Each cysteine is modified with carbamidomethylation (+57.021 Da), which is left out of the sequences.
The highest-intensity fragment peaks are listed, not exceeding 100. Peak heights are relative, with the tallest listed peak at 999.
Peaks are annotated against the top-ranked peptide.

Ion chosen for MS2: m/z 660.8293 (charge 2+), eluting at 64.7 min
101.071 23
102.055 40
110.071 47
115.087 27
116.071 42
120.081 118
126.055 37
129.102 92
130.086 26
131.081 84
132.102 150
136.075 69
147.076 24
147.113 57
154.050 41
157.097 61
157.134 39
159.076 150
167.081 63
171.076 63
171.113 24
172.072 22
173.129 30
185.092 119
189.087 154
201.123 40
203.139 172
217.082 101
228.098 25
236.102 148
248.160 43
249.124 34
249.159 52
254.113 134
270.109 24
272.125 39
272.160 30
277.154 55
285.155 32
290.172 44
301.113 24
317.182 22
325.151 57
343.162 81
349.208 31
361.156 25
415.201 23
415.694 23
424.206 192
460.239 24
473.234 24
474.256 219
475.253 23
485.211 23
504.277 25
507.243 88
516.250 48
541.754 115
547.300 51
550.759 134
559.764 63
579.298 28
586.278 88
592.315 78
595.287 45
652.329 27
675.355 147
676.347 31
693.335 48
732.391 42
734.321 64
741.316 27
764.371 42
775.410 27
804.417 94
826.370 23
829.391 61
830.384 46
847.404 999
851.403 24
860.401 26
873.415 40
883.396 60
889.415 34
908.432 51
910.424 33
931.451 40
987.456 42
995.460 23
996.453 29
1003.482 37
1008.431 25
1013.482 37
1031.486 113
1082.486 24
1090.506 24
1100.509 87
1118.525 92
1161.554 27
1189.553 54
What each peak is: y1 (132.102) | y2 (203.139) | y3 (290.172) | y5 (474.256) | b2 (171.113) | b5 (547.300) | b6 (675.355) | b8 (847.404) | b8²⁺ (424.206) | b10 (1031.486) | b10²⁺ (516.250) | b11 (1118.525) | b11²⁺ (559.764) | b12 (1189.553) | b12²⁺ (595.287) | y3-H2O (272.160) | b8-H2O (829.391) | b8-NH3 (830.384) | b8-H2O²⁺ (415.201) | b8-NH3²⁺ (415.694) | b10-H2O (1013.482) | b10-H2O²⁺ (507.243) | b11-H2O (1100.509) | b11-H2O²⁺ (550.759) | b12-H2O²⁺ (586.278) | int SA-CO (131.081) | int PS-CO (157.097) | int SA (159.076) | int PS-H2O (167.081) | int PS (185.092) | int PSS-H2O (254.113) | int GDP (270.109) | int PSS (272.125) | int QGD (301.113) | int PSSA (343.162) | immonium Q (101.071) | immonium Y (136.075)
Possible identities: {"IGRGYQGDPSSAL": 0.99}
Molecular formula: C56H89N17O20
Calculated monoisotopic mass: 1319.6470 Da
Precursor mass error: -2.2 ppm
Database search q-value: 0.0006
Protein: Lon protease homolog, mitochondrial (LONP1, P36776)
Protein positions: 595-607
Peptide ends: one end was not made by the enzyme

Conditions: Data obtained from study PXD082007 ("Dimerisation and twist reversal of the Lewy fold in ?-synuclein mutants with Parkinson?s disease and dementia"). The sample under study is from Homo sapiens. Sample details: material: brain; extract: sarkosyl-insoluble fraction; method: label-free LC-MS/MS, Q Exactive Plus. Digestion was done with trypsin. MS2 fragmentation method: HCD.